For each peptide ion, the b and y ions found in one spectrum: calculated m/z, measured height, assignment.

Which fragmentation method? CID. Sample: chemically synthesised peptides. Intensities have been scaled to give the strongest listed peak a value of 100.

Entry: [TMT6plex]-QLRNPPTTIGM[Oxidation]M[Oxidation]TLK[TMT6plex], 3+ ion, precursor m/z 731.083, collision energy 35
371.232 33 b4++
376.276 100 y1
489.360 33 y2
569.333 33 b8++
590.407 67 y3
625.875 67 b9++
654.385 67 b10++

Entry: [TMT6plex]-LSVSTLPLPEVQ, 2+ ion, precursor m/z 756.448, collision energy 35
246.145 3 y2
472.240 64 y4
529.355 3 b3
616.387 1 b4
682.377 100 y6
717.434 6 b5
795.461 5 y7
830.518 100 b6
896.509 1 y8
927.571 1 b7
983.541 3 y9
1040.655 96 b8
1266.751 7 b10
1365.819 10 b11

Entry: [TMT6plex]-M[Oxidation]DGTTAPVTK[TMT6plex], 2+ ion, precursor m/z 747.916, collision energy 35
376.276 26 y1
377.206 15 b1
477.323 36 y2
492.233 37 b2
502.303 2 y8++
549.254 4 b3
576.392 5 y3
650.302 10 b4
673.445 100 y4
751.349 3 b5
822.386 45 b6
845.529 26 y6
919.439 3 b7
946.577 9 y7
1003.599 92 y8
1018.508 10 b8
1118.625 18 y9
1119.555 19 b9

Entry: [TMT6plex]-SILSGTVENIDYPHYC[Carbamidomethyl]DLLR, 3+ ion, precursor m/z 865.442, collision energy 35
317.202 4 b1
338.676 1 y5++
401.287 17 y3
430.286 10 b2
488.737 54 y7++
516.314 6 y4
537.263 38 y8++
543.370 22 b3
618.795 32 y9++
630.402 14 b4
676.345 32 y5
687.424 10 b5
732.851 7 y11++
788.472 36 b6
789.872 24 y12++
839.408 53 y6
854.393 8 y13++
878.459 15 b14++
887.540 28 b7
903.928 11 y14++
954.451 1 y15++
959.991 8 b15++
976.467 19 y7
982.962 1 y16++
1016.583 38 b8
1026.478 10 y17++
1040.006 3 b16++
1073.520 100 y8
1083.020 6 y18++
1097.520 15 b17++
1130.625 24 b9
1139.562 6 y19++
1154.062 11 b18++
1210.604 19 b19++
1236.583 18 y9
1243.710 7 b10
1351.610 26 y10
1358.736 36 b11
1464.694 3 y11
1521.800 18 b12
1578.737 3 y12
1707.780 1 y13

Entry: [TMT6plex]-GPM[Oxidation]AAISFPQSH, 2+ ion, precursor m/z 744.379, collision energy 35
243.109 14 y2
468.220 90 y4
601.287 5 y11++
602.317 10 b4
615.289 19 y5
673.354 24 b5
702.321 33 y6
786.438 43 b6
815.405 10 y7
873.470 33 b7
886.442 5 y8
957.479 14 y9
1020.539 100 b8
1245.650 29 b10
1332.682 38 b11

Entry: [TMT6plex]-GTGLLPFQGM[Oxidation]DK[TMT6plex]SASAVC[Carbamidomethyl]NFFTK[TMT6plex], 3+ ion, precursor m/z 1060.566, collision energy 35
376.276 7 y1
445.261 7 b3
477.323 7 y2
558.345 20 b4
624.392 7 y3
671.429 47 b5
771.460 7 y4
885.503 7 y5
909.503 100 y12++
1018.548 13 b16++
1045.534 20 y6
1144.602 13 y7
1215.639 7 y8
1255.135 60 y18++
1278.653 7 b20++
1302.671 13 y9
1311.677 13 y19++
1352.187 7 b21++
1362.693 20 b11
1373.708 7 y10
1402.711 7 b22++
1460.740 7 y11

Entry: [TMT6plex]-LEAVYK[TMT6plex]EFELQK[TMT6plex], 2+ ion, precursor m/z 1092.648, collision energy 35
343.254 16 b1
376.276 40 y1
472.297 55 b2
504.334 33 y2
543.334 62 b3
581.865 5 b6++
617.418 69 y3
642.402 64 b4
646.387 11 b7++
690.419 10 y7++
719.921 9 b8++
746.461 33 y4
771.950 27 y8++
784.442 31 b9++
805.466 35 b5
821.484 21 y9++
840.984 21 b10++
857.003 76 y10++
893.529 71 y5
905.014 48 b11++
921.524 35 y11++
1022.572 74 y6
1162.724 60 b6
1291.766 79 b7
1379.830 65 y7
1438.835 41 b8
1542.893 97 y8
1567.877 100 b9
1641.962 35 y9
1680.961 55 b10
1712.999 43 y10
1809.020 49 b11
1842.041 17 y11

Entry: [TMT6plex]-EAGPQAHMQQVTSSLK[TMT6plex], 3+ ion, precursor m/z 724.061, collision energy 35
288.700 2 y3++
359.213 6 b1
376.276 21 y1
430.250 4 b2
460.743 39 b7++
487.271 10 b3
489.360 17 y2
526.263 20 b8++
576.392 28 y3
584.324 1 b4
590.293 37 b9++
625.852 1 y9++
654.322 100 b10++
663.424 36 y4
694.382 16 y10++
703.856 81 b11++
712.383 25 b5
729.900 1 y11++
754.380 9 b12++
764.472 83 y5
783.420 44 b6
797.896 7 b13++
841.412 5 b14++
842.456 4 y13++
863.540 35 y6
870.967 3 y14++
897.954 4 b15++
906.485 6 y15++
920.479 19 b7
991.599 22 y7
1051.519 9 b8
1119.657 18 y8
1179.578 2 b9
1250.698 9 y9

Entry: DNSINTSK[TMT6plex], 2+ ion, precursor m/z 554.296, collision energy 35
230.077 14 b2
317.109 20 b3
339.703 2 y4++
376.276 58 y1
396.245 8 y5++
430.193 39 b4
439.761 13 y6++
463.308 55 y2
496.782 7 y7++
544.236 13 b5
564.355 23 y3
645.284 25 b6
678.398 100 y4
732.316 19 b7
791.482 12 y5
878.514 14 y6
992.557 2 y7

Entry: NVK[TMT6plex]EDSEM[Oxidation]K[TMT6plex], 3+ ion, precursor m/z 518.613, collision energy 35
188.642 2 y1++
214.119 13 b2
262.159 15 y2++
286.192 12 b3++
326.681 7 y3++
350.713 10 b4++
370.197 19 y4++
376.276 73 y1
408.227 13 b5++
427.710 10 y5++
451.743 17 b6++
492.231 17 y6++
523.311 20 y2
571.377 23 b3
589.782 23 b8++
652.354 28 y3
670.860 100 y7++
700.419 22 b4
720.394 2 y8++
739.386 27 y4
815.446 21 b5
854.413 12 y5
902.478 7 b6
983.455 4 y6
1031.521 2 b7

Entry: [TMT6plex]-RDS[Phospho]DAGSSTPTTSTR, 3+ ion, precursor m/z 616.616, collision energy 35
175.119 7 y1
193.639 2 b1++
232.627 3 y4++
251.153 19 b2++
276.167 5 y2
283.151 3 y5++
331.677 20 y6++
334.652 10 b3++
363.199 8 y3
382.201 5 y7++
386.271 6 b1
392.165 55 b4++
425.717 5 y8++
427.684 48 b5++
456.195 46 b6++
464.246 13 y4
469.233 9 y9++
497.744 9 y10++
499.711 35 b7++
501.298 15 b2
533.262 17 y11++
543.227 26 b8++
565.294 25 y5
590.776 37 y12++
593.751 86 b9++
642.277 6 b10++
662.347 100 y6
668.297 11 b3
674.275 12 y13++
692.801 7 b11++
731.788 7 y14++
743.325 9 b12++
763.394 26 y7
783.324 8 b4
786.841 6 b13++
837.365 20 b14++
850.427 27 y8
854.361 3 b5
911.382 3 b6
937.458 15 y9
994.480 30 y10
998.414 2 b7
1065.517 23 y11
1085.446 1 b8
1180.544 5 y12
1347.542 2 y13

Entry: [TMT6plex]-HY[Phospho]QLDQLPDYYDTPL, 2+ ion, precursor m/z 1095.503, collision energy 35
330.202 3 y3
367.229 2 b1
445.229 2 y4
604.289 6 b7++
608.293 4 y5
610.259 2 b2
710.329 2 b9++
738.317 6 b3
771.356 13 y6
791.861 20 b10++
851.401 13 b4
873.392 33 b11++
886.383 55 y7
930.906 100 b12++
966.428 15 b5
981.430 90 b13++
983.436 48 y8
1029.956 19 b14++
1094.487 19 b6
1096.520 4 y9
1207.571 100 b7
1224.578 5 y10
1304.624 13 b8
1339.605 26 y11
1419.651 4 b9
1452.689 1 y12
1582.714 14 b10
1745.777 7 b11
1860.804 10 b12
1961.852 2 b13

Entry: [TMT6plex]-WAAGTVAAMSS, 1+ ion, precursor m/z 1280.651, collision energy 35
416.250 8 b1
487.287 13 b2
558.324 15 b3
615.345 10 b4
716.393 32 b5
815.461 45 b6
865.408 1 y10
886.498 72 b7
957.536 100 b8
1088.576 85 b9
1175.608 72 b10

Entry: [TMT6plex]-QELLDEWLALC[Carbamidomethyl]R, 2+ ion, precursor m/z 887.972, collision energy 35
335.150 2 y2
358.229 13 b1
448.234 3 y3
487.271 30 b2
519.271 8 y4
600.355 21 b3
632.355 6 y5
713.440 18 b4
818.434 32 y6
828.466 100 b5
947.477 90 y7
957.509 38 b6
1062.504 23 y8
1143.588 19 b7
1175.588 20 y9
1256.672 17 b8
1288.672 24 y10
1327.710 12 b9
1417.714 16 y11
1440.794 6 b10
1600.824 4 b11